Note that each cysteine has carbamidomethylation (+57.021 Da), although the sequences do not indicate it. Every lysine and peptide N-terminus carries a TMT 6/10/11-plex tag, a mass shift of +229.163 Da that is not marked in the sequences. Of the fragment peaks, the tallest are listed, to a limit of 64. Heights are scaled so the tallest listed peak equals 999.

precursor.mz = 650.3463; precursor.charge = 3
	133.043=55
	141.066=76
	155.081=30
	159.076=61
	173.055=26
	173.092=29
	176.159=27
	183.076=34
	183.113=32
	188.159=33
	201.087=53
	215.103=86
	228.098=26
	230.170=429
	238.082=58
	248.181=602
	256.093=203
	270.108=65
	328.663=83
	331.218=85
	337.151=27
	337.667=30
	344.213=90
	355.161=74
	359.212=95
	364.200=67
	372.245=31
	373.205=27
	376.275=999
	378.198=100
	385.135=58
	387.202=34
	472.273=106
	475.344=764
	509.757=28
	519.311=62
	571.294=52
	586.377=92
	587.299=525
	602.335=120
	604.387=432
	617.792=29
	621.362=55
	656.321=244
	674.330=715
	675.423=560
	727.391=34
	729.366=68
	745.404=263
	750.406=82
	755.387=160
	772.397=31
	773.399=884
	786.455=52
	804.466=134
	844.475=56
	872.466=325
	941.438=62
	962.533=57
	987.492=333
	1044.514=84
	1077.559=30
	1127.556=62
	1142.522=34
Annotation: internal-GT-H2O = 141.066, internal-GT = 159.076, internal-N[+0.9840]G = 173.055, internal-EA-CO = 173.092, internal-EA-H2O = 183.076, internal-EA = 201.087, internal-VN[+0.9840] = 215.103, whole tag = 230.170, b1 = 344.213, y1 = 376.275, b2 = 472.273, y2 = 475.344, y3-H2O = 586.377, b3 = 587.299, y3 = 604.387, b4-H2O = 656.321, b4 = 674.330, y4 = 675.423, a5 = 745.404, b5-H2O = 755.387, b5 = 773.399, y5-H2O = 786.455, y5 = 804.466, a6 = 844.475, b6 = 872.466, y7 = 962.533, b7 = 987.492, b8 = 1044.514, y8 = 1077.559, b9-H2O = 1127.556
Possible peptides:
1) NQDSVVN[+0.9840]GTEAEVK | 0.99
Calculated monoisotopic mass: 1948.0155 Da
Precursor error: +0.8 ppm
Explained intensity: 76%
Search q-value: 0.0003
Protein: Striatin (STRN, O43815)
Position in protein: 201-214
Precursor neutral mass: 1948.017 Da
Stretches of unproven order: none

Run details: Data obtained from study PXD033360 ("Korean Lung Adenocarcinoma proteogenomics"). The sample comes from Homo sapiens. Experimental condition: material: lung tissue; clinical group: never-smoker lung adenocarcinoma without EGFR or ALK alteration; extract: tryptic peptides, high-pH reversed-phase fraction, global proteome; fraction: 5. Protease: trypsin. Which instrument and fragmentation? Q Exactive and HCD.